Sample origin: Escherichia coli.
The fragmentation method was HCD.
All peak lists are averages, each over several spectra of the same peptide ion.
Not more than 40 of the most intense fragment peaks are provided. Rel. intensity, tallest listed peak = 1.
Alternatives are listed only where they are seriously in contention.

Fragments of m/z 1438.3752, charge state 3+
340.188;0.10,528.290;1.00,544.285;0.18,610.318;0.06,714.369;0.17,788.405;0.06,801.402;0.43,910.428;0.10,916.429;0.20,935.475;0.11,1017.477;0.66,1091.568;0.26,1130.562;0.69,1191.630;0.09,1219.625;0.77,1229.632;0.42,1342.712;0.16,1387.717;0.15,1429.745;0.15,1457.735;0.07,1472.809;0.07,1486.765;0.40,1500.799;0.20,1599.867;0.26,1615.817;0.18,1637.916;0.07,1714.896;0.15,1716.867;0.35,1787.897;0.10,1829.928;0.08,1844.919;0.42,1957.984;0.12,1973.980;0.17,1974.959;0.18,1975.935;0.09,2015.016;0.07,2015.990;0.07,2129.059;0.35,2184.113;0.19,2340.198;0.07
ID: AGSATRPFFGVQPALVDN[+0.9840]EGNPLEGATEGSLVITDSWPGQAR
Posterior probability: 0.55
Other candidates: AGSATRPFFGVQPALVDNEGN[+0.9840]PLEGATEGSLVITDSWPGQAR (confidence 0.45)
The site of the modification is ambiguous.
Protein match: Acetyl-coenzyme A synthetase (acs, P27550)
Ions assigned (top candidate): 528.290 is y5, 714.369 is y6, 801.402 is y7, 916.429 is y8, 1017.477 is y9, 1130.562 is y10, 1229.632 is y11, 1342.712 is y12, 1429.745 is y13, 1486.765 is y14, 1615.817 is y15, 1716.867 is y16, 1787.897 is y17, 1844.919 is y18, 2184.113 is y21, 544.285 is b6, 788.405 is b8, 935.475 is b9, 1091.568 is b11, 1219.625 is b12, 610.318 is b12++, 1387.717 is b14, 1500.799 is b15, 1599.867 is b16, 1714.896 is b17, 1829.928 is b18, 2015.990 is b20, 1191.630 is a12, 1472.809 is a15, 340.188 is int PLE